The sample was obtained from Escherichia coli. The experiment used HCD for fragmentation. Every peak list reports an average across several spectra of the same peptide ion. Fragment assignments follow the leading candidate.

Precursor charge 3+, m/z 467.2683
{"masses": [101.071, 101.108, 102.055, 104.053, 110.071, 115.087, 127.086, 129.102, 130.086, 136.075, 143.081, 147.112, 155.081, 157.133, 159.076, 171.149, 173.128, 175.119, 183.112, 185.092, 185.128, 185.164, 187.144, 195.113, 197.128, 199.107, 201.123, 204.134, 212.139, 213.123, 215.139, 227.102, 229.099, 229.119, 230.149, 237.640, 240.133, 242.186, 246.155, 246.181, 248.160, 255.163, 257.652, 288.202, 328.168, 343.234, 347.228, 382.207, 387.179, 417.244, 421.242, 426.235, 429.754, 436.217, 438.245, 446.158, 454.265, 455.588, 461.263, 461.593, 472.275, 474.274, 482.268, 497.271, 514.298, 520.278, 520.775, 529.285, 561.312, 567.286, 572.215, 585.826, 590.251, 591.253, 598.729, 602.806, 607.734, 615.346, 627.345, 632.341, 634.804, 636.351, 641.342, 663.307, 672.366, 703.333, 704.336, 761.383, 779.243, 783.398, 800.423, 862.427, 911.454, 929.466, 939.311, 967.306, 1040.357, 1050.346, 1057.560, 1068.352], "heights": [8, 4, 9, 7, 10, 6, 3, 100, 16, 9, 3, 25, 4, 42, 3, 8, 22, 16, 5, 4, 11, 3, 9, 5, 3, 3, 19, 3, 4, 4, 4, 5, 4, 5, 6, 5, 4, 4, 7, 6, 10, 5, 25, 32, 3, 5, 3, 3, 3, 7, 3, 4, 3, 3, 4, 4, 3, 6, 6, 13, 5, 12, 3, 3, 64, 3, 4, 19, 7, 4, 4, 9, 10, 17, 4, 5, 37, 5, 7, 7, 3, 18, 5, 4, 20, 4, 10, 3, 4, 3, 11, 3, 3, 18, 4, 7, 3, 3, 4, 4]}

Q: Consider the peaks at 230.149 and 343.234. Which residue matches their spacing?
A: Delta = 113.085; match: leucine or isoleucine (L/I) (residue mass 113.084).

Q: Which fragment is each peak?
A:
- 175.119: y1 +R
- 288.202: y2 +I
- 417.244: y3 +E
- 514.298: y4 +P
- 257.652: y4^2
- 615.346: y5 +T
- 672.366: y6 +G
- 800.423: y7 +Q
- 929.466: y8 +E
- 1057.560: y9 +K
- 529.285: y9^2
- 585.826: y10^2 +L
- 636.351: y11^2 +T
- 230.149: b2 +KT
- 343.234: b3 +L
- 497.271: y4-17
- 783.398: y7-17
- 911.454: y8-18
- 520.278: y9-18^2
- 520.775: y9-17^2
- 627.345: y11-18^2
- 212.139: b2-18
- 213.123: b2-17
- 101.108: a1
- 461.263: precursor-18^3
- 461.593: precursor-17^3
- 472.275: internal-TLKE
- 101.071: immonium Q
- 102.055: immonium E

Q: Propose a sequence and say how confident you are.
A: KTLKEQGTPEIR - 0.99

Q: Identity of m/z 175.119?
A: m/z 175.119 = y1; the last residue (R), charge 1+.

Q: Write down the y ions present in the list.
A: y1, y2, y3, y4, y5, y6, y7, y8, y9, y10 and y11.